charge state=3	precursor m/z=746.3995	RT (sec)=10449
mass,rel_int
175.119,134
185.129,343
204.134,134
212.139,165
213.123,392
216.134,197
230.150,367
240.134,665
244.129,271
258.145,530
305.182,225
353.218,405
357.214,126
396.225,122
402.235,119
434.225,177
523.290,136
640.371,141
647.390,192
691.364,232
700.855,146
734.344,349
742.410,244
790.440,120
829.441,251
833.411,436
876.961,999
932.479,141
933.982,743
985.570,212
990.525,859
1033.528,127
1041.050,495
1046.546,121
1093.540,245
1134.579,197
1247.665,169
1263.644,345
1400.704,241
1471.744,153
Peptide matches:
* [+57.0215]-VTINPALAHGISSEVGSIETGK, 80%
Observed mass: 2236.177 Da
Peak annotations: 204.134 -> y2; 305.182 -> y3; 434.225 -> y4; 691.364 -> y7; 790.440 -> y8; 1093.540 -> y11; 1263.644 -> y13; 1400.704 -> y14; 700.855 -> y14^2; 1471.744 -> y15; 876.961 -> y18^2; 933.982 -> y19^2; 990.525 -> y20^2; 1041.050 -> y21^2; 258.145 -> b2; 240.134 -> b2-H2O; 353.218 -> b3-H2O; 230.150 -> a2; 185.129 -> internal-AL; 244.129 -> internal-VGS; 357.214 -> internal-VGSI; 396.225 -> internal-INPA

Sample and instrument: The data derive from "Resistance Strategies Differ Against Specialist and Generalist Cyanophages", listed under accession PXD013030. Conditions of this sample: organism: Synechococcus; treatment: cyanophage infection. The proteins underwent trypsin digestion. For these measurements the instrument was Q Exactive and fragmentation was done by HCD.